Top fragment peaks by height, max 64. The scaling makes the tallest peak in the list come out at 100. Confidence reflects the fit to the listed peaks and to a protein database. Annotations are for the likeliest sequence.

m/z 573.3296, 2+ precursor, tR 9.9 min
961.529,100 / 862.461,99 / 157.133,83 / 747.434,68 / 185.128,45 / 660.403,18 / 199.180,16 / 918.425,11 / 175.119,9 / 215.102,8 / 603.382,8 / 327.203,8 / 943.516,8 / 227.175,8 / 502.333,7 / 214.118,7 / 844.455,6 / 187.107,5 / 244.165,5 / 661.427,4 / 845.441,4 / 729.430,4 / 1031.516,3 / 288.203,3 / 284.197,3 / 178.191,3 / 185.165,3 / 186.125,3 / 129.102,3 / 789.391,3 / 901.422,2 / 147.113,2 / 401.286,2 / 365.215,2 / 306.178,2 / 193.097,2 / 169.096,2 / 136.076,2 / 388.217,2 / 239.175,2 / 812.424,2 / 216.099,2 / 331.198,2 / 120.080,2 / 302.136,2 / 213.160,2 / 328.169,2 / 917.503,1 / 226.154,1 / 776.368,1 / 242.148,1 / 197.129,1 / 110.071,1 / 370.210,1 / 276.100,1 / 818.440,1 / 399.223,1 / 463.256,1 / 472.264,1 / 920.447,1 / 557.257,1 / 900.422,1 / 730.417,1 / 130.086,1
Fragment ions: 175.119 (y1+); 288.203 (y2+); 401.286 (y3+); 502.333 (y4+); 603.382 (y5+); 660.403 (y6+); 747.434 (y7+); 862.461 (y8+); 961.529 (y9+); 185.128 (b2+); 284.197 (b3+); 399.223 (b4+); 729.430 (y7-H2O+); 365.215 (y7-H2O++); 844.455 (y8-H2O+); 845.441 (y8-NH3+); 943.516 (y9-H2O+); 472.264 (y9-H2O++); 157.133 (a2+); 185.165 (IV-CO internal); 187.107 (VD-CO internal); 199.180 (LL-CO internal); 213.160 (IV internal); 215.102 (VD internal); 227.175 (LL internal); 302.136 (VDS internal)
Plausible peptides:
1) AIVDSGTTLLR - firm
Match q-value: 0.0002; Observed mass: 1144.645 Da; Residues the ladder does not order: A1-I2

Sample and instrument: The protease used was trypsin. Instrument | Orbitrap Fusion Lumos.